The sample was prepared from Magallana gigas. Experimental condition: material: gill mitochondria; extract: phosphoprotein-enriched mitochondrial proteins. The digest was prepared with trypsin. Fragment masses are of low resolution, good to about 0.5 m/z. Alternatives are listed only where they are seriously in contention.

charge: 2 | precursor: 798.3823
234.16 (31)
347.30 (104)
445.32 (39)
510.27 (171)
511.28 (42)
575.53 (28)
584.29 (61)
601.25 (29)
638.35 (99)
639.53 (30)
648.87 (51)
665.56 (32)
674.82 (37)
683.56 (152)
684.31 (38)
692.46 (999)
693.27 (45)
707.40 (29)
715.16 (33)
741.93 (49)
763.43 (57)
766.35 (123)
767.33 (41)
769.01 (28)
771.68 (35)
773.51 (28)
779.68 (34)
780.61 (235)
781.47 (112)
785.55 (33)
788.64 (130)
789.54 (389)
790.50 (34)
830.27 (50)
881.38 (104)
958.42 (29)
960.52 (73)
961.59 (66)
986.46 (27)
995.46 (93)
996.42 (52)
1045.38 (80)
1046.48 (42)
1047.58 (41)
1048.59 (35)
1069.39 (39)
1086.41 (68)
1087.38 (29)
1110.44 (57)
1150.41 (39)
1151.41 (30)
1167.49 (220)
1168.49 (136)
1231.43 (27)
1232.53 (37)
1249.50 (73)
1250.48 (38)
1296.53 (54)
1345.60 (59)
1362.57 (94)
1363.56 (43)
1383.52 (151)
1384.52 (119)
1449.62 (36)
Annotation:
234.16	y2
347.30	y3
510.27	y4
638.35	y5
766.35	y6
881.38	y7
995.46	y8
1110.44	y9
1167.49	y10
1296.53	y11
648.87	y11^2+
1383.52	y12
692.46	y12^2+
741.93	y13^2+
601.25	b6
715.16	b7
830.27	b8
958.42	b9
1086.41	b10
1249.50	b11
1362.57	b12
1449.62	b13
1150.41	y10-NH3
683.56	y12-H2O^2+
1069.39	b10-NH3
1231.43	b11-H2O
1232.53	b11-NH3
1345.60	b12-NH3
789.54	parent-H2O^2+
511.28	y4 13C
639.53	y5 13C
767.33	y6 13C
996.42	y8 13C
1087.38	b10 13C
1151.41	y10-NH3 13C
1168.49	y10 13C
1250.48	b11 13C
1363.56	b12 13C
1384.52	y12 13C
Rank 1: LVSEGDNDQQYLSK 99%
Mods: none; Molecular formula: C67H106N18O27; Precursor mass error: +1.6 ppm; Share of listed intensity explained: 74%; Observed mass: 1594.750 Da